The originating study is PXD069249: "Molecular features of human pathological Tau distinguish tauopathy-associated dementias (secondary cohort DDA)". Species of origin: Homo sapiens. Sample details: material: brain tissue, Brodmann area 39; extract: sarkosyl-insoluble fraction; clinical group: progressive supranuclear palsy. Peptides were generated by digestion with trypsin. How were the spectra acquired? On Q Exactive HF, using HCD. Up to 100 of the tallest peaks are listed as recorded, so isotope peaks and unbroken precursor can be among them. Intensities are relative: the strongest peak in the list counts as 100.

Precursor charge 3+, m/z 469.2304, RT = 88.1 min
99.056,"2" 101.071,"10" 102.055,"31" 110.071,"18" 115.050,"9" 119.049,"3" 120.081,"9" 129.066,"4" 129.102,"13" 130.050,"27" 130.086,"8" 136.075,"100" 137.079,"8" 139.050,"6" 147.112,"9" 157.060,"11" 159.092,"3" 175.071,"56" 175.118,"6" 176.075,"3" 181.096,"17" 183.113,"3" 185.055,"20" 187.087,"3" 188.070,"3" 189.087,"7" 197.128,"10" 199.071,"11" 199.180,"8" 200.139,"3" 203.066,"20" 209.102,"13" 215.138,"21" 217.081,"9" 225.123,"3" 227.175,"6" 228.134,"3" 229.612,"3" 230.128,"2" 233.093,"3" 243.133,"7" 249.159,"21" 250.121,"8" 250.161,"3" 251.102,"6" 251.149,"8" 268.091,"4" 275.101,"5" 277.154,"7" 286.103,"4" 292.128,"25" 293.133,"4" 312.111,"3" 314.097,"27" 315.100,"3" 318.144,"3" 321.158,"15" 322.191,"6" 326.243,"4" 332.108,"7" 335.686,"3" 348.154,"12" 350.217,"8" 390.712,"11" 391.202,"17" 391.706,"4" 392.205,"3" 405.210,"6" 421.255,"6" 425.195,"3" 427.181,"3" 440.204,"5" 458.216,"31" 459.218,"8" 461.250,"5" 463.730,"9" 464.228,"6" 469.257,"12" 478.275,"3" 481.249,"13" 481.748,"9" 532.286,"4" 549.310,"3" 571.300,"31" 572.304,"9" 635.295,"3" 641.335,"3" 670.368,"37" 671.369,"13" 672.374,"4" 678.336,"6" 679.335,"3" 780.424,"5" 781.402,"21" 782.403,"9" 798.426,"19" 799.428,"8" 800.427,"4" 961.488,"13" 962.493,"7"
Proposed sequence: DSELYQVLHACK, probability 0.99
Modifications: none; Precursor error: -1.0 ppm; Backbone bonds with an ion: 10 of 11; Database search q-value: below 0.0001; Protein match: Dihydropyrimidinase-related protein 5 (DPYSL5, Q9BPU6); Organism: Homo sapiens; Measured neutral mass: 1404.669 Da
Annotated peaks: 147.112 y1; 250.121 y2; 321.158 y3; 458.216 y4; 229.612 y4 2+; 571.300 y5; 670.368 y6; 335.686 y6 2+; 798.426 y7; 961.488 y8; 481.249 y8 2+; 203.066 b2; 332.108 b3; 129.102 y1-H2O; 130.086 y1-NH3; 233.093 y2-NH3; 440.204 y4-H2O; 781.402 y7-NH3; 391.202 y7-NH3 2+; 185.055 b2-H2O; 314.097 b3-H2O; 427.181 b4-H2O; 175.071 a2; 189.087 int. SE-CO; 199.071 int. SE-H2O; 200.139 int. QV-CO; 209.102 int. HA; 215.138 int. EL-CO; 217.081 int. SE; 225.123 int. EL-H2O; 228.134 int. QV; 243.133 int. EL; 249.159 int. LY-CO; 251.149 int. LH; 277.154 int. LY; 292.128 int. YQ; 312.111 int. HAC; 350.217 int. VLH; 405.210 int. LYQ; 421.255 int. VLHA; 425.195 int. LHAC; 478.275 int. QVLH; 101.071 imm. Q; 102.055 imm. E; 110.071 imm. H; 136.075 imm. Y; 137.079 imm. Y 13C; 176.075 a2 13C; 250.161 int. LY-CO 13C; 293.133 int. YQ 13C; 315.100 b3-H2O 13C; 391.706 y7-NH3 2+ 13C; 392.205 y7-NH3 2+ 13C2; 459.218 y4 13C; 481.748 y8 2+ 13C; 572.304 y5 13C; 671.369 y6 13C; 672.374 y6 13C2; 782.403 y7-NH3 13C; 799.428 y7 13C; 800.427 y7 13C2; 962.493 y8 13C